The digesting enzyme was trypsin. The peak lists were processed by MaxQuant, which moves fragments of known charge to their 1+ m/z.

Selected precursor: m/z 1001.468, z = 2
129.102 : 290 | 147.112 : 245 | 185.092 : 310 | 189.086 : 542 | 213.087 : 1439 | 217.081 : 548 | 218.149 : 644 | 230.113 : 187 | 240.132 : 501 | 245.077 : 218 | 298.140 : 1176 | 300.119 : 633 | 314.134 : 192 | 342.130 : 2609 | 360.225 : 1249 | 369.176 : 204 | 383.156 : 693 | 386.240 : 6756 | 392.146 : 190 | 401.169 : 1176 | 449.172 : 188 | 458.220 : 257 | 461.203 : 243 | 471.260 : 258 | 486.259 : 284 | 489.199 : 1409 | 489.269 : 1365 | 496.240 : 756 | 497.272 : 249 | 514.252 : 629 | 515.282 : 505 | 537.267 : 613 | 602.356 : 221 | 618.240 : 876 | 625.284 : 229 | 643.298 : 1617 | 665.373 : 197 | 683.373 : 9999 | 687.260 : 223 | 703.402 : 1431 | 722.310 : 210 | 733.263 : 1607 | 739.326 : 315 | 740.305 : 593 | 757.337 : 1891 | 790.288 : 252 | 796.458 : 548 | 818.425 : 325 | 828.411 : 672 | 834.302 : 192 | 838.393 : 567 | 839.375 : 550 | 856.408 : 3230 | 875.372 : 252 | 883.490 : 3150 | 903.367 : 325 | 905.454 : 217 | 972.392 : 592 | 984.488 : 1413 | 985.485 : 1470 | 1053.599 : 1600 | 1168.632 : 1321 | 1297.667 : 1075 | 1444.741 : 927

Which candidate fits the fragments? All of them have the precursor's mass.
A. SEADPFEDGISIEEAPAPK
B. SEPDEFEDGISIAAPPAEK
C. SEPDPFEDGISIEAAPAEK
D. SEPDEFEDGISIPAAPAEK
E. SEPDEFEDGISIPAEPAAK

E, namely SEPDEFEDGISIPAEPAAK.

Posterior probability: 0.99
Annotated peaks: y1 147.112, y2 218.149, y4 386.240, y5 515.282, y7 683.373, y8 796.458, y9 883.490, y11 1053.599, y12 1168.632, y13 1297.667, y14 1444.741, b2 217.081, b3 314.134, b7 834.302, y1-18 129.102, y5-18 497.272, y7-18 665.373, b6-18 687.260, a2 189.086, internal PD-28 185.092, internal PD 213.087, internal PAA 240.132, internal DE 245.077, internal PAE 298.140, internal EPD 342.130, internal AEPA 369.176, internal DEF 392.146, internal PDEF 489.199, internal PAEPAA 537.267, internal PDEFE 618.240, internal PDEFED 733.263